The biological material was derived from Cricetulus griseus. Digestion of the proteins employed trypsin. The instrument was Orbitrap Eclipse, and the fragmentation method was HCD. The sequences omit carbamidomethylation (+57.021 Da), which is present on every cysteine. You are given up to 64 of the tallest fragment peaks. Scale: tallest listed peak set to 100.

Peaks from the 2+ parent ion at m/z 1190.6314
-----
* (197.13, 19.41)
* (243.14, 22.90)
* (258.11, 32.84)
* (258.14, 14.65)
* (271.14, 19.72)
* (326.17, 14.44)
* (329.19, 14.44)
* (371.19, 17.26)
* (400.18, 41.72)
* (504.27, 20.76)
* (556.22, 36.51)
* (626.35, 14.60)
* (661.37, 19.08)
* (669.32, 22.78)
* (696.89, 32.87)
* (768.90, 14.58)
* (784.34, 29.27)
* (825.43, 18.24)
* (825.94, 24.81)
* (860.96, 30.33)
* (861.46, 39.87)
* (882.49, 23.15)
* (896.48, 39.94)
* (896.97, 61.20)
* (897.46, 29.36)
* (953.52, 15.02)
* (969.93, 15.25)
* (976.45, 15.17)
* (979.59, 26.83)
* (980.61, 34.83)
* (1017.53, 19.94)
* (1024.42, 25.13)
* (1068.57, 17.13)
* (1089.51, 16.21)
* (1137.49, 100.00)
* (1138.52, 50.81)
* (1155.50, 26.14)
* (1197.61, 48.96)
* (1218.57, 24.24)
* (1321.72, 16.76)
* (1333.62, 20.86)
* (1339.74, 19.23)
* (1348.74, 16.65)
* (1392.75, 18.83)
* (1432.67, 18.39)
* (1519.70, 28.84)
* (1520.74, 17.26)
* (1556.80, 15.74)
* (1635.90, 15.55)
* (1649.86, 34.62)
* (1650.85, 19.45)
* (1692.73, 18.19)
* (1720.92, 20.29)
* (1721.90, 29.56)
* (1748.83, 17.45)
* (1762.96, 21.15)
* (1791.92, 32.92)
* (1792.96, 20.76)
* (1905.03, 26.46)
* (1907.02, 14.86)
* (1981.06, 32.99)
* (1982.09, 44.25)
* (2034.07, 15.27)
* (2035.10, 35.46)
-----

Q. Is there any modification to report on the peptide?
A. No, none.

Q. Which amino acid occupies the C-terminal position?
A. S, that is, serine.

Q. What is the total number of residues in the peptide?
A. The peptide has 23 residues.

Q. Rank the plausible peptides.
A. AAGAEPATCVLRPELLAAIEQLS [99%]

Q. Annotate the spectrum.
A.
258.11,internal GAE
271.14,b4+
329.19,y3-H2O+
371.19,internal IEQ
400.18,b5+
661.37,y12-H2O++
669.32,b8+
768.90,b15++
825.43,b16++
825.94,b16++ isotope
860.96,b17++
861.46,b17++ isotope
896.48,b18++
1017.53,b20++
1197.61,b12+
1339.74,y12+
1649.86,b16+
1720.92,b17+
1791.92,b18+
1905.03,b19+
1981.06,y18+
2034.07,b20+